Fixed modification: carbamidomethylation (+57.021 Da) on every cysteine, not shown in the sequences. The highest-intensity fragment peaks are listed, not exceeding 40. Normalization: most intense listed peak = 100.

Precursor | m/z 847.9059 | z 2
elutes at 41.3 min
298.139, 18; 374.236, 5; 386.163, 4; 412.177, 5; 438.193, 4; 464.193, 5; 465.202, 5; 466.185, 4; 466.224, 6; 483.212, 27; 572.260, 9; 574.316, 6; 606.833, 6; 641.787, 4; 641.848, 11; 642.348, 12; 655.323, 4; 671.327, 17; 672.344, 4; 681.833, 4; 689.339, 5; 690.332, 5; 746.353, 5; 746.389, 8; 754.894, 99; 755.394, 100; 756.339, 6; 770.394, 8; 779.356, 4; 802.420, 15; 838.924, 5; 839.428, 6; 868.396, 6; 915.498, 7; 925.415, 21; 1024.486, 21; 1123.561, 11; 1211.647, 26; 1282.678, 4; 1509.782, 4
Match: SVEQQVVGFSGLSDDK
How sure: 90%
Modifications: none
Error: -11.0 ppm
Explained intensity: 22%
Backbone bonds with an ion: 6 of 15
Neutral mass: 1693.797 Da
Annotation: 464.193 y4, 868.396 y8, 925.415 y9, 1024.486 y10, 690.332 y13++, 572.260 b5, 671.327 b6, 770.394 b7, 298.139 b3-H2O, 386.163 int EQQ

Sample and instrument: The sample: organism: Macaca fascicularis; material: sperm. Peptides were generated by digestion with trypsin. Instrument for these spectra: timsTOF Pro.